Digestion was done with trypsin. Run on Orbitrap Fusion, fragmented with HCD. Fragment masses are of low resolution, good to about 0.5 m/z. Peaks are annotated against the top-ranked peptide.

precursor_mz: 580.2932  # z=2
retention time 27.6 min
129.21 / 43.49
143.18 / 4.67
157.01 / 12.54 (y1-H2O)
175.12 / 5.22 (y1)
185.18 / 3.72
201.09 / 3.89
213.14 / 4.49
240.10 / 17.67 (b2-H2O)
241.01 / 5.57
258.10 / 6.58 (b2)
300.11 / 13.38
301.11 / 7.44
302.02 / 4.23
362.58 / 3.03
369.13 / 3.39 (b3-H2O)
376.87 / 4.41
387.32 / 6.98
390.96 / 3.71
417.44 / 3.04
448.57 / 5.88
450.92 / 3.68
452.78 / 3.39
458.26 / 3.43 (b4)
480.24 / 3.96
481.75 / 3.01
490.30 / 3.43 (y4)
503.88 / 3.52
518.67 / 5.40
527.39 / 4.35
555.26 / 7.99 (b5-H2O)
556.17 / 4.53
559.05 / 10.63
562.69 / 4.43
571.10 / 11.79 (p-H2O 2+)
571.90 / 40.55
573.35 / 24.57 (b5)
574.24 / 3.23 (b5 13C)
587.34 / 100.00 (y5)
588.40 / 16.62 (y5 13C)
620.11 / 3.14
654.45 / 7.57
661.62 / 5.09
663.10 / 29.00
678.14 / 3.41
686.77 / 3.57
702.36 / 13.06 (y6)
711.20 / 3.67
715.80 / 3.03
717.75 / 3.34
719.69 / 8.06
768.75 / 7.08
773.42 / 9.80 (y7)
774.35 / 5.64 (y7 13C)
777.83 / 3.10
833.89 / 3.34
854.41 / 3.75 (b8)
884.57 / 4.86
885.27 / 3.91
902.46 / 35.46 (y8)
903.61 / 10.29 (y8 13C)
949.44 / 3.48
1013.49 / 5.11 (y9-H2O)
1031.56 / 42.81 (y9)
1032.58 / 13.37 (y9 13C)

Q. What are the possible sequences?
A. KEEADPLAMR - almost certain, 99%